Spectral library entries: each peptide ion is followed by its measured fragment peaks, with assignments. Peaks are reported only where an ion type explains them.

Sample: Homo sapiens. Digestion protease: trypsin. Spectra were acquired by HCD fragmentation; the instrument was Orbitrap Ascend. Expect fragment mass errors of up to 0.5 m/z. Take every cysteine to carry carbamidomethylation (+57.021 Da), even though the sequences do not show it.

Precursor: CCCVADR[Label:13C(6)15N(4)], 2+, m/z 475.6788
133.1:28 [a1]
167.1:10 [y1-H2O]
185.1:39 [y1]
282.0:11 [y2-H2O]
300.1:10 [y2]
321.0:14 [b2]
353.1:11 [y3-H2O]
371.1:52 [y3]
453.2:9 [y4-NH3]
466.6:22 [precursor-H2O++]
470.2:51 [y4]
481.1:11 [b3]
613.2:10 [y5-NH3]
630.3:100 [y5]
790.3:38 [y6]
Estimated confidence: confident

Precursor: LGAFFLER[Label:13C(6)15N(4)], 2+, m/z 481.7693
120.1:30 [F immonium]
143.1:9 [a2]
167.1:4 [y1-H2O]
171.1:35 [b2]
185.1:19 [y1]
242.1:12 [b3]
296.2:6 [y2-H2O]
314.1:6 [y2]
409.2:5 [y3-H2O]
427.2:19 [y3]
556.3:5 [y4-H2O]
574.4:54 [y4]
721.4:50 [y5]
792.5:35 [y6]
849.5:100 [y7]
Estimated confidence: confident

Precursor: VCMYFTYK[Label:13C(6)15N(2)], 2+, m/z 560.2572
120.1:10 [F immonium]
136.1:17 [Y immonium]
137.1:21 [y1-H2O]
155.1:19 [y1]
232.1:21 [a2]
260.1:39 [b2]
300.1:11 [y2-H2O]
318.2:25 [y2]
419.2:36 [y3]
510.6:14 [y7++]
548.4:9 [y4-H2O]
551.3:9 [precursor-H2O++]
566.3:44 [y4]
729.4:69 [y5]
860.5:100 [y6]
1020.5:87 [y7]
Estimated confidence: confident

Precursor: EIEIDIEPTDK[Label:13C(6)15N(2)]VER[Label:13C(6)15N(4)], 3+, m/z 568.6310
185.2:14 [y1]
215.1:47 [a2]
225.1:19 [b2-H2O]
243.1:22 [b2]
354.2:13 [b3-H2O]
431.6:51 [y7++]
496.2:16 [y8++]
549.4:23 [y4]
552.8:15 [y9++]
610.3:36 [y10++]
666.9:26 [y11++]
731.5:13 [y12++]
862.5:100 [y7]
991.6:25 [y8]
Estimated confidence: confident